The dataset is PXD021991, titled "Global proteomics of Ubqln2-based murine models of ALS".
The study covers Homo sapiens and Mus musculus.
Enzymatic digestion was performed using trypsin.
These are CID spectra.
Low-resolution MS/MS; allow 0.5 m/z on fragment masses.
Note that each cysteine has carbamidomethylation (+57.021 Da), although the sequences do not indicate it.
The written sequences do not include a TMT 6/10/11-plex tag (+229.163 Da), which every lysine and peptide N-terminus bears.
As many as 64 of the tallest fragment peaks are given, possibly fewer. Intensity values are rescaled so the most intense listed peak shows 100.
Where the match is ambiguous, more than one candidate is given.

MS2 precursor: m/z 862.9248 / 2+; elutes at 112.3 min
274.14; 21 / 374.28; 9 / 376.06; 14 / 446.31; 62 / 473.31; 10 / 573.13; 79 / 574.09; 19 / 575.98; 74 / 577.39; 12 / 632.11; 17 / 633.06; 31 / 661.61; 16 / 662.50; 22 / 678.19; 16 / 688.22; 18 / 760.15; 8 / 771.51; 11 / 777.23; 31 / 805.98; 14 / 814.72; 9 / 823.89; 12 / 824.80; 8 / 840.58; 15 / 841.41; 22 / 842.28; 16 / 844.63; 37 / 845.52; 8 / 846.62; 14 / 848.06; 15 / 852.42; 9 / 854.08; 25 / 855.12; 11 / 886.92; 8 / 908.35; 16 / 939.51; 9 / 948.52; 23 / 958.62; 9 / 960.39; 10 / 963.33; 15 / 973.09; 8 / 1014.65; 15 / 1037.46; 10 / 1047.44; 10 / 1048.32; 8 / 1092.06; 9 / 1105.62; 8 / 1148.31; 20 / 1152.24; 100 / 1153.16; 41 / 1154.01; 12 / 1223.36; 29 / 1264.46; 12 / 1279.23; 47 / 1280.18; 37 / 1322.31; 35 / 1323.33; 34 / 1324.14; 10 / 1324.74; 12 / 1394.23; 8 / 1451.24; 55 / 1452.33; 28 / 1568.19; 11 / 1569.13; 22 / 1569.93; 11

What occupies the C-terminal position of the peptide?
Arginine, symbol R.

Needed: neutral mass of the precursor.
In daltons, 1723.835, from (m/z − 1.00728) × 2.

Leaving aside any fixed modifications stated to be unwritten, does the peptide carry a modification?
No.

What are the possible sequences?
* TDMTVMEDAVEVR: 99%

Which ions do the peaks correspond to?
1152.24 b8, 573.13 y5, 446.31 b2, 1451.24 b11, 1279.23 y11, 1153.16 b8 isotope, 1280.18 y11 isotope, 1322.31 b10, 1323.33 b10 isotope, 777.23 b5, 1223.36 b9, 1452.33 b11 isotope, 854.08 precursor-18^2, 274.14 y2, 1148.31 y10, 574.09 y5 isotope, 688.22 y6, 678.19 b4, 908.35 b6, 1047.44 y9, 1037.46 b7, 1048.32 y9 isotope, 1394.23 y12, 760.15 b5-17

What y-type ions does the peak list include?
y2, y5, y6, y9, y10, y11 and y12.